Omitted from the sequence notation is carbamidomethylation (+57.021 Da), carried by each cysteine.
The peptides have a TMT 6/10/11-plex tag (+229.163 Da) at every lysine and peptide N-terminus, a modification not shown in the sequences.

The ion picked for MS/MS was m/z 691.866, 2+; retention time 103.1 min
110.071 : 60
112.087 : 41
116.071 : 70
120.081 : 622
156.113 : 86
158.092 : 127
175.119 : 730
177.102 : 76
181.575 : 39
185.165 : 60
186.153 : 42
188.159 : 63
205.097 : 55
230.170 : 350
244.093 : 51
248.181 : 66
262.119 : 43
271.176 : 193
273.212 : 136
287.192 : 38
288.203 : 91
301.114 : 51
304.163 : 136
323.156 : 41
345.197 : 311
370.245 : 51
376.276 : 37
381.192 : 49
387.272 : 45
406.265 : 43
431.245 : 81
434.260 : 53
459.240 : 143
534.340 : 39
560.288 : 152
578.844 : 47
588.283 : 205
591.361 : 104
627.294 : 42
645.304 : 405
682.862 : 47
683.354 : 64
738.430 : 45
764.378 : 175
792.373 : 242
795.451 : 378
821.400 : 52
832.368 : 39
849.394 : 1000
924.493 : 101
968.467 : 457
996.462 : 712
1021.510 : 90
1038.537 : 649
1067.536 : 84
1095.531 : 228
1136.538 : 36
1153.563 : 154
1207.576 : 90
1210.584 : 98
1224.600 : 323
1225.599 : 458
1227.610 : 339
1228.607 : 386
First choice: DNEGFGFVLR, 99%
Monoisotopic mass: 1381.7193 Da
Share of listed intensity explained: 74%
Cleavages seen: 9 of 9
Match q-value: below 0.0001
Source protein: SH3 and multiple ankyrin repeat domains protein 2 (Shank2, Q80Z38)
Protein's organism: Mus musculus
Precursor neutral mass: 1381.717 Da
Labelled peaks: 112.087: imm R-NH3; 120.081: imm F; 158.092: y1-NH3; 175.119: y1; 177.102: internal GF-CO; 205.097: internal GF; 230.170: tag ion; 244.093: internal NE; 262.119: internal GFG; 271.176: y2-NH3; 288.203: y2; 301.114: internal NEG; 345.197: b1; 370.245: y3-NH3; 387.272: y3; 431.245: a2; 459.240: b2; 534.340: y4; 560.288: a3; 588.283: b3; 591.361: y5; 627.294: b4-H2O; 645.304: b4; 682.862: prec-H2O²⁺; 683.354: prec-NH3²⁺; 738.430: y6; 764.378: a5; 792.373: b5; 795.451: y7; 821.400: a6; 832.368: b6-NH3; 849.394: b6; 924.493: y8; 968.467: a7; 996.462: b7; 1021.510: y9-NH3; 1038.537: y9; 1067.536: a8; 1095.531: b8

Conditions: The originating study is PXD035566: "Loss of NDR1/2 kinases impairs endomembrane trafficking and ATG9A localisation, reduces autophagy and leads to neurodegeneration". Organism(s): Mus musculus. Sample conditions: strain: C57BL/6J background; material: hippocampus; time: postnatal day 20; extract: total proteome (phospho-enrichment flow-through), high-pH reversed-phase fraction; tmt mix: 5 control and 5 Ndr1/2 double knockout hippocampi; fraction: high-pH fraction 4. Proteolytic enzyme: trypsin. Tandem mass spectra were obtained on Orbitrap Eclipse by means of HCD fragmentation.